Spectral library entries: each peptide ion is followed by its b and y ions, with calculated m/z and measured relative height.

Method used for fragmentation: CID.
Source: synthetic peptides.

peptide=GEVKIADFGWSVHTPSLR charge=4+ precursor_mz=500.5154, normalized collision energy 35
175.119 / 20 <y1+>, 187.071 / 80 <b2+>, 286.140 / 20 <b3+>, 288.203 / 10 <y2+>, 299.682 / 20 <b6++>, 355.701 / 100 <y6++>, 357.195 / 50 <b7++>, 361.530 / 130 <y9+++>
380.537 / 100 <y10+++>, 405.235 / 80 <y7++>, 414.235 / 10 <b4+>, 429.560 / 200 <y11+++>, 430.729 / 160 <b8++>, 448.751 / 780 <y8++>, 459.240 / 180 <b9++>, 467.902 / 60 <y12+++>
472.288 / 50 <y4+>, 476.242 / 40 <b13+++>, 491.581 / 340 <y13+++>, 527.319 / 40 <b5+>, 529.276 / 70 <y14+++>, 541.791 / 450 <y9++>, 552.280 / 120 <b10++>, 570.301 / 370 <y10++>
571.286 / 310 <b16+++>, 571.974 / 100 <y15+++>, 573.336 / 30 <y5+>, 595.796 / 50 <b11++>, 598.356 / 50 <b6+>, 604.997 / 1000 <y16+++>, 643.836 / 140 <y11++>, 645.330 / 50 <b12++>
648.011 / 10 <y17+++>, 701.349 / 80 <y12++>, 713.383 / 180 <b7+>, 793.410 / 20 <y14++>, 860.451 / 60 <b8+>, 917.473 / 80 <b9+>

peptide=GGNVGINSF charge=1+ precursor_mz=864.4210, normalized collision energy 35
328.162 / 50 <b4+>, 367.161 / 50 <y3+>, 385.183 / 38 <b5+>, 480.245 / 188 <y4+>, 498.267 / 612 <b6+>, 537.267 / 363 <y5+>, 612.310 / 312 <b7+>, 636.335 / 363 <y6+>
699.342 / 1000 <b8+>, 750.378 / 137 <y7+>

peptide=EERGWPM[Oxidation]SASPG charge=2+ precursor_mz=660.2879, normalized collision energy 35
259.092 / 10 <b2+>, 260.124 / 190 <y3+>, 331.161 / 10 <y4+>, 415.194 / 40 <b3+>, 418.193 / 40 <y5+>, 451.695 / 20 <b7++>, 472.215 / 120 <b4+>, 495.211 / 30 <b8++>
530.729 / 60 <b9++>, 531.245 / 50 <y10++>, 565.229 / 220 <y6+>, 574.245 / 400 <b10++>, 595.767 / 80 <y11++>, 622.772 / 50 <b11++>, 755.347 / 30 <b6+>, 848.361 / 20 <y8+>
902.383 / 90 <b7+>, 905.382 / 30 <y9+>, 989.415 / 30 <b8+>, 1060.452 / 400 <b9+>, 1061.483 / 190 <y10+>, 1147.484 / 1000 <b10+>

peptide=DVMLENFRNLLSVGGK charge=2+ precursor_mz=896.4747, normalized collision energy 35
261.156 / 110 <y3+>, 346.143 / 80 <b3+>, 360.224 / 160 <y4+>, 394.237 / 20 <y8++>, 447.256 / 400 <y5+>, 459.227 / 40 <b4+>, 545.822 / 20 <y10++>, 560.340 / 190 <y6+>
588.270 / 40 <b5+>, 602.844 / 210 <y11++>, 616.808 / 130 <b10++>, 667.365 / 70 <y12++>, 673.424 / 90 <y7+>, 702.313 / 20 <b6+>, 716.866 / 50 <b12++>, 723.907 / 190 <y13++>
766.401 / 20 <b13++>, 787.467 / 120 <y8+>, 789.427 / 390 <y14++>, 794.911 / 20 <b14++>, 823.422 / 20 <b15++>, 838.961 / 1000 <y15++>, 849.381 / 40 <b7+>, 943.568 / 130 <y9+>
1005.482 / 150 <b8+>, 1090.637 / 130 <y10+>, 1119.525 / 160 <b9+>, 1204.680 / 380 <y11+>, 1232.609 / 340 <b10+>, 1333.722 / 250 <y12+>, 1345.693 / 900 <b11+>, 1432.725 / 330 <b12+>
1446.806 / 120 <y13+>, 1531.794 / 680 <b13+>, 1577.847 / 40 <y14+>, 1588.815 / 240 <b14+>, 1645.837 / 160 <b15+>

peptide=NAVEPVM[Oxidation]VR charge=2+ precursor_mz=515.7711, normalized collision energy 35
186.087 / 100 <b2+>, 274.187 / 10 <y2+>, 285.156 / 490 <b3+>, 309.176 / 40 <y5++>, 373.697 / 20 <y6++>, 414.198 / 330 <b4+>, 421.223 / 10 <y3+>, 423.231 / 190 <y7++>
458.750 / 30 <y8++>, 617.344 / 650 <y5+>, 746.387 / 1000 <y6+>, 845.455 / 380 <y7+>, 856.423 / 10 <b8+>